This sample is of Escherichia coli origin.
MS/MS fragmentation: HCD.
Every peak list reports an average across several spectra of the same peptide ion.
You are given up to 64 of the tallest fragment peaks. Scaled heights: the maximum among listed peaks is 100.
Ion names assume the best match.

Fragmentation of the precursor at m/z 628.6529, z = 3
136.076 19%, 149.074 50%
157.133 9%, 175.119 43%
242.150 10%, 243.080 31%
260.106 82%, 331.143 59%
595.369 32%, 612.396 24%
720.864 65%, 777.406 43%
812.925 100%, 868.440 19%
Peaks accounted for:
y(1) +R	175.119
y(5)	612.396
y(12)++	720.864
y(13)++ +L	777.406
y(14)++ +A	812.925
b(2) +MQ	260.106
b(3) +A	331.143
y(5)-NH3	595.369
y(15)-NH3++	868.440
b(2)-NH3	243.080
ALG internal	242.150
Call: MQALGFC[Carbamidomethyl]FSMVPAIRR 90%
Modifications: carbamidomethylation on C7
Calculated monoisotopic mass: 1882.9368 Da
Bond coverage: 5 of 15
From protein: PTS system mannose-specific EIID component (manZ, P69805)
Residues: 37-52
Organism: Escherichia coli